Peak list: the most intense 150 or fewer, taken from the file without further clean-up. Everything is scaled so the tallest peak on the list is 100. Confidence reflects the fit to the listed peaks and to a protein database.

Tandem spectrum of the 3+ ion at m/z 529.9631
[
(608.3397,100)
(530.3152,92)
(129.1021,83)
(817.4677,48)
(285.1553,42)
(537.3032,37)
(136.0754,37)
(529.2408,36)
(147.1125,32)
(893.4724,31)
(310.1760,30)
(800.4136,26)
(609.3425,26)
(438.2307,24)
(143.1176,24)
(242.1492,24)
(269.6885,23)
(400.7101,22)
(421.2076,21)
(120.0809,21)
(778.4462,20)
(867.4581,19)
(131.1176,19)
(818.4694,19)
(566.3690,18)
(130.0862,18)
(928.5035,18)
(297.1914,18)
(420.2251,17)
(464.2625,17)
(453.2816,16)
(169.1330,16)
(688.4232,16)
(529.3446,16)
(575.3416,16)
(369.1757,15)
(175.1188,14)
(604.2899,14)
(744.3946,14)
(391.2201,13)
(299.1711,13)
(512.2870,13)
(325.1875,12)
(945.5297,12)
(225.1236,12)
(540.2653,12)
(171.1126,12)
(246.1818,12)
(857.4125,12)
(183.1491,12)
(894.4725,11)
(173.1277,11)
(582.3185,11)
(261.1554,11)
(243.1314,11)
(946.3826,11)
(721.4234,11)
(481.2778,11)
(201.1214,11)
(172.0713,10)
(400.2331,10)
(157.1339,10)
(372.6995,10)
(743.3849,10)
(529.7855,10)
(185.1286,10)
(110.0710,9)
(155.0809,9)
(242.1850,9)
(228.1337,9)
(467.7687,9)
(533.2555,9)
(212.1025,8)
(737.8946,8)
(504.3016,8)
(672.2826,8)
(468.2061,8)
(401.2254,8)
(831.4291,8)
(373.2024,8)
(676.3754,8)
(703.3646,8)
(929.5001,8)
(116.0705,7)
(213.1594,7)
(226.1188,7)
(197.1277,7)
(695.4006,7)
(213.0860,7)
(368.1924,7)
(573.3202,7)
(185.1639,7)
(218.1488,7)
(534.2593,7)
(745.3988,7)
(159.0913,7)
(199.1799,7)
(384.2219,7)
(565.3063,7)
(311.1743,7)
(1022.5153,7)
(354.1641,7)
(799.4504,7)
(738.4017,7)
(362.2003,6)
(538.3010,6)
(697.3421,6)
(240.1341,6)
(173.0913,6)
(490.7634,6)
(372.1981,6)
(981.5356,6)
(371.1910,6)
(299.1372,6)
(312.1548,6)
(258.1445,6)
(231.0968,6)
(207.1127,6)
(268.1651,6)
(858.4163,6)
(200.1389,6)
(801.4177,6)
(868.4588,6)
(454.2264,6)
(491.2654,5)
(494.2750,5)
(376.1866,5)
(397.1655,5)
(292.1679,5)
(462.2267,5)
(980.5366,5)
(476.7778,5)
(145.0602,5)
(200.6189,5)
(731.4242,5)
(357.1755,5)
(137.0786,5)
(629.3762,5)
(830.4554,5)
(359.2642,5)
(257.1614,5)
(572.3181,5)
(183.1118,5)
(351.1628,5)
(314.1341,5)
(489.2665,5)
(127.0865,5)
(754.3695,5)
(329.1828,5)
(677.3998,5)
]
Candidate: LKGPGIEN[Deamidated]GIAVQYK
Confidence: 0.99
Modified residues: deamidation on N8 | Elemental formula: C72H118N18O22 | Calculated mass: 1586.8668 Da | Precursor error: +0.4 ppm | Share of listed intensity explained: 35% | Bonds covered: 12 of 14 | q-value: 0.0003
Fragment ions:
147.11: y(1)+
310.18: y(2)+
438.23: y(3)+
537.30: y(4)+
608.34: y(5)+
721.42: y(6)+
778.45: y(7)+
893.47: y(8)+
1022.52: y(9)+
737.89: y(14)++
242.19: b(2)+
453.28: b(5)+
566.37: b(6)+
867.46: b(9)+
980.54: b(10)+
129.10: y(1)-H2O+
130.09: y(1)-NH3+
292.17: y(2)-H2O+
420.23: y(3)-H2O+
421.21: y(3)-NH3+
677.40: b(7)-H2O+
212.10: int. GPG
242.15: int. GIA
268.17: int. PGI
299.17: int. AVQ
325.19: int. GPGI
357.18: int. N[Deamidated]GIA
136.08: immonium Y
137.08: immonium Y 13C
609.34: y(5)+ 13C
738.40: y(14)++ 13C
868.46: b(9)+ 13C
894.47: y(8)+ 13C
981.54: b(10)+ 13C

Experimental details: Sample species: Maribacter sp. MAR_2009_72. The protease here was trypsin. Tandem mass spectra were obtained on Q Exactive HF by means of HCD fragmentation.